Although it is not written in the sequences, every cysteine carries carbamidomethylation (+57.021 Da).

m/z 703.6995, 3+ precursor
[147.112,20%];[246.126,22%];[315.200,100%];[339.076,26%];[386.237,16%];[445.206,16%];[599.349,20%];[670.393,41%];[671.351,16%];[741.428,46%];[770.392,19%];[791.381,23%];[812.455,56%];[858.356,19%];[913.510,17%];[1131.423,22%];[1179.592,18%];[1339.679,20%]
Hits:
- KPAEESKPAEETAAAAAAAPAK, 90%
Modified residues: none | Elemental formula: C90H149N25O33 | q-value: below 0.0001 | Protein: Uncharacterized protein (100119412, A0A7M7G403)
Marked peaks: 147.112 is y1, 315.200 is y3, 386.237 is y4, 599.349 is y7, 670.393 is y8, 741.428 is y9, 770.392 is b7, 791.381 is b16 2+, 812.455 is y10, 913.510 is y11, 1339.679 is y15

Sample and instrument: Taxonomy: Nasonia vitripennis. Digested with trypsin. Acquired on Q Exactive HF.